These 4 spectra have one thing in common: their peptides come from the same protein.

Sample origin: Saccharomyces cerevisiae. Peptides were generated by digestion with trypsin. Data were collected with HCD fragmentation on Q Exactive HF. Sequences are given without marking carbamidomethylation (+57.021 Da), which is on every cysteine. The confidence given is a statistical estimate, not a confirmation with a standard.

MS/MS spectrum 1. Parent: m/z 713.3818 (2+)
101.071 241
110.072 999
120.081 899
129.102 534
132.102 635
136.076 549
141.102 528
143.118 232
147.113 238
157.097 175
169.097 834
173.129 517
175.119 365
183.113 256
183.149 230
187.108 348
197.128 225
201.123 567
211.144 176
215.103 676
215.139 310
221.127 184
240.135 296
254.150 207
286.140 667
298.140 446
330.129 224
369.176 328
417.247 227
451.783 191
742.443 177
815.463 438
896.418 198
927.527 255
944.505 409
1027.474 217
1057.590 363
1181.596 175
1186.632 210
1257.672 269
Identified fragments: 175.119: y1 | 417.247: y3 | 815.463: y7 | 944.505: y8 | 1057.590: y9 | 1186.632: y10 | 1257.672: y11 | 169.097: b2 | 240.135: b3 | 369.176: b4 | 141.102: a2 | 298.140: PAE internal
Likeliest peptide: APAELEGLLDLER 99%

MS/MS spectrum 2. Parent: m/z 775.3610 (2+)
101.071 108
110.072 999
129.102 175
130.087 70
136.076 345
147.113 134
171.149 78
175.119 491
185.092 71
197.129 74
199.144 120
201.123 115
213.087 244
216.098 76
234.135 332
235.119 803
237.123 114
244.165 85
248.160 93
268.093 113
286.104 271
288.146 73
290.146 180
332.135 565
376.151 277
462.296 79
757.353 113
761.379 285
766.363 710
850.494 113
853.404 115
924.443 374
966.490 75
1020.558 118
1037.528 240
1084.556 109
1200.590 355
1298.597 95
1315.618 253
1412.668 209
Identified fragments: 175.119: y1 | 290.146: y2 | 761.379: y7 | 924.443: y8 | 1037.528: y9 | 1200.590: y10 | 1315.618: y11 | 1412.668: y12 | 235.119: b2 | 1298.597: y11-NH3 | 332.135: b3-H2O | 766.363: p-H2O++ | 185.092: PD-CO internal | 213.087: PD internal | 376.151: PDY internal | 110.072: imm H | 136.076: imm Y
Likeliest peptide: HPDYLYGAITEDR 90%

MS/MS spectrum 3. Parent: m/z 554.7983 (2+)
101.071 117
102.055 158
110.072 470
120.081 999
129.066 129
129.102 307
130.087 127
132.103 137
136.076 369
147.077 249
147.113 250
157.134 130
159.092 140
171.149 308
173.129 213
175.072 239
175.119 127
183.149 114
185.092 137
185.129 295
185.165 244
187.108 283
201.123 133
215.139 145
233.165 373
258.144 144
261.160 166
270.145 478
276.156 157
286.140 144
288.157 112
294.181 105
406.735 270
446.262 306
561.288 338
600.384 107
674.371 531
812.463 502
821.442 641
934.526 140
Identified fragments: 147.113: y1 | 276.156: y2 | 446.262: y4 | 561.288: y5 | 674.371: y6 | 821.442: y7 | 934.526: y8 | 175.072: b2 | 288.157: b3 | 129.102: y1-H2O | 130.087: y1-NH3 | 258.144: y2-H2O | 270.145: b3-H2O | 147.077: a2 | 173.129: SL-CO internal | 201.123: SL internal | 233.165: LF-CO internal | 261.160: LF internal | 286.140: LDG internal | 102.055: imm E | 120.081: imm F
Likeliest peptide: SSLFLDGLEK 99%

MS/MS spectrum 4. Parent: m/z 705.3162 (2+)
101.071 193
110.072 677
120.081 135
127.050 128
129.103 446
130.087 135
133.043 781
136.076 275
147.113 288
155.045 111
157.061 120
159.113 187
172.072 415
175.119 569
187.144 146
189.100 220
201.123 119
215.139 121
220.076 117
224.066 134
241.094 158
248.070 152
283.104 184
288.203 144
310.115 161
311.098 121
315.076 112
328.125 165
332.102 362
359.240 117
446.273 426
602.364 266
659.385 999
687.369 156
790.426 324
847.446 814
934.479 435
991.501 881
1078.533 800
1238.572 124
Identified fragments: 175.119: y1 | 288.203: y2 | 359.240: y3 | 446.273: y4 | 602.364: y6 | 659.385: y7 | 790.426: y8 | 847.446: y9 | 934.479: y10 | 991.501: y11 | 1078.533: y12 | 1238.572: y13 | 172.072: b2 | 332.102: b3 | 155.045: b2-NH3 | 315.076: b3-NH3 | 220.076: CS-CO internal | 248.070: CS internal | 133.043: imm C(cam)
Likeliest peptide: GNCSGSGMGGVSALR 99%

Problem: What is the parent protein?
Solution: Fatty acid synthase subunit alpha (FAS2, P19097).